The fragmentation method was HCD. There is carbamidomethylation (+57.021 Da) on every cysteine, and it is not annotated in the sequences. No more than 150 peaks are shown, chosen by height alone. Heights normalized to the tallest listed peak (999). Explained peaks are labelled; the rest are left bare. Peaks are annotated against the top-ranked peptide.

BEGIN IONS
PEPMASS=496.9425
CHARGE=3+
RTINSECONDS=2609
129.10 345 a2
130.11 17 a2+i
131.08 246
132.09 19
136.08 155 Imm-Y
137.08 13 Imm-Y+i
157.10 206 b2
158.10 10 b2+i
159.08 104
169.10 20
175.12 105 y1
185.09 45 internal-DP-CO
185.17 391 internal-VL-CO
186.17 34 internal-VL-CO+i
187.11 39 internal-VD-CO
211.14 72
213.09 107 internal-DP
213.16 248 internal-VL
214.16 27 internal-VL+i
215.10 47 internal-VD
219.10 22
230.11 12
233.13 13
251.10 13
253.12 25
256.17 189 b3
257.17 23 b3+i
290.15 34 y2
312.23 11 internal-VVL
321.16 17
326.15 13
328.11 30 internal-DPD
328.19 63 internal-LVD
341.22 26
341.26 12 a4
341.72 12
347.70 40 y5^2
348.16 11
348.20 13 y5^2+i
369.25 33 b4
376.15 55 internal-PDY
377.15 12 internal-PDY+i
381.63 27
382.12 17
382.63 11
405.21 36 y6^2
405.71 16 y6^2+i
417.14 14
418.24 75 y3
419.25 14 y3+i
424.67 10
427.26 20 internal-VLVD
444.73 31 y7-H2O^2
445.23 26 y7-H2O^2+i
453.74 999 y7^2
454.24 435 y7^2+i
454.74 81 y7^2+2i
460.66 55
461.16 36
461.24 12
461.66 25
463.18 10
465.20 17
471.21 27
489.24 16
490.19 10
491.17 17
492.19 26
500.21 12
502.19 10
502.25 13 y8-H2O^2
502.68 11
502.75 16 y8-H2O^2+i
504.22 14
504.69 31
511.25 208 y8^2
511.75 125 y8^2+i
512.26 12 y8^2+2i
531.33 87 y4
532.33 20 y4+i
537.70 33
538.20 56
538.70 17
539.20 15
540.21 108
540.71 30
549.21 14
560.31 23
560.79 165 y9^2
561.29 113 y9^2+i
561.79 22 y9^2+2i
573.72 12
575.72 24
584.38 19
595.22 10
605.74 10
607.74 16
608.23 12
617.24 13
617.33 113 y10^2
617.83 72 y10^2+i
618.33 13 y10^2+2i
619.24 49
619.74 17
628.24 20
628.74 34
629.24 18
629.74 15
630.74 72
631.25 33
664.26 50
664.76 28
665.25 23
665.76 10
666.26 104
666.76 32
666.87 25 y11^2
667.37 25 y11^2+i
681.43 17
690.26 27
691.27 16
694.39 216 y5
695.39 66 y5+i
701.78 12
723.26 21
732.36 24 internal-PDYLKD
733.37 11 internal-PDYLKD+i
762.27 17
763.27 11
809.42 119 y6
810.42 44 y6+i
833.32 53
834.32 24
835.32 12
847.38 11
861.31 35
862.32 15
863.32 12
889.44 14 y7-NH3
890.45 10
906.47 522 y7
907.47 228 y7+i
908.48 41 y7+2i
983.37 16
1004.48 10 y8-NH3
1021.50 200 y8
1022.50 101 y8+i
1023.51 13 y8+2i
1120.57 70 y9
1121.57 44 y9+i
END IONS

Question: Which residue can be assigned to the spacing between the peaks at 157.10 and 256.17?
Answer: Measured gap 99.07 versus residue mass 99.07: a match to valine (V).

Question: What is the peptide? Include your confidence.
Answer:
1. GVVLVDPDYLKDR - 99%

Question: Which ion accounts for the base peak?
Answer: The signal at m/z 453.74 corresponds to y7^2, namely the last 7 residues (PDYLKDR), charge 2+.

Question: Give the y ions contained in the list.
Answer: y1, y2, y3, y4, y5, y6, y7, y8, y9, y10 and y11.

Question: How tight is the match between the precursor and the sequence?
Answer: That is an error of +4.9 ppm, since the calculated m/z is 496.9401.

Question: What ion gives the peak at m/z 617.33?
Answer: At m/z 617.33 the ion is y10^2, which denotes the last 10 residues (LVDPDYLKDR), charge 2+.